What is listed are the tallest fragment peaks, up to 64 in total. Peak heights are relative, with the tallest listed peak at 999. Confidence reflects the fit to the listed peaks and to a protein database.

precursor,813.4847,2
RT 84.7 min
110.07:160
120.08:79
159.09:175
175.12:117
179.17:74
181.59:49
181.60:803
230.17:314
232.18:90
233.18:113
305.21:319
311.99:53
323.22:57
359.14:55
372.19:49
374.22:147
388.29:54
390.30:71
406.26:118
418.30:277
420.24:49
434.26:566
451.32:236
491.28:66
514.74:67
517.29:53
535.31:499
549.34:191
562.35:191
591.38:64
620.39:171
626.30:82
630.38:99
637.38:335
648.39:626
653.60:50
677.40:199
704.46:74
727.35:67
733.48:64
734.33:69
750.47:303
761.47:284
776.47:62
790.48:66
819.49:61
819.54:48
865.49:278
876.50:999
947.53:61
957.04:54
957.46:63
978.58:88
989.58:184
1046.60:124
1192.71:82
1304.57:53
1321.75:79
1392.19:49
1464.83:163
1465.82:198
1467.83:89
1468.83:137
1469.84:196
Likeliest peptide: (tmtpro)-ETLIDLGT(fo)K(tmtpro)
Conf.: very likely
PTMs: a TMTpro tag on the N-terminus, formylation on T8 and a TMTpro tag on K9
Molecular formula: C60[13C]14H126N12[15N]4O23
Calculated mass: 1624.9533 Da
Precursor error: +1.0 ppm
Matched intensity: 52%
Bonds covered: 8 of 8
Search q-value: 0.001
Source protein: Carbamoyl-phosphate synthase [ammonia], mitochondrial (Cps1, Q8C196)
Location: 604-612
Protein's organism: Mus musculus
Observed mass: 1624.955 Da
Residues whose order the peaks leave open: none
Assignments: 451.32 is y1 +K(tmtpro) | 637.38 is y3 +GT(fo) | 750.47 is y4 +L | 865.49 is y5 +D | 978.58 is y6 +I | 1192.71 is y8 +TL | 434.26 is b1 +(tmtpro)-E | 535.31 is b2 +T | 648.39 is b3 +L | 761.47 is b4 +I | 876.50 is b5 +D | 989.58 is b6 +L | 1046.60 is b7 +G | 562.35 is y2-H2O | 517.29 is b2-H2O | 630.38 is b3-H2O | 406.26 is a1 | 620.39 is a3 | 733.48 is a4 | 305.21 is tag ion

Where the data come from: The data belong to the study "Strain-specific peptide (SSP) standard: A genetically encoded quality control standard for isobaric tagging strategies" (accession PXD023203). Sample species: Mus musculus. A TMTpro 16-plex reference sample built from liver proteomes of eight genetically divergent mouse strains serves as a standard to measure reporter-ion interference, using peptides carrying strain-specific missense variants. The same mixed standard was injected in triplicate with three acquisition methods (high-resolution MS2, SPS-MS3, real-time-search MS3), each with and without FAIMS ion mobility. The proteins underwent trypsin digestion. The measurements used Orbitrap Eclipse as the mass spectrometer and HCD for fragmentation.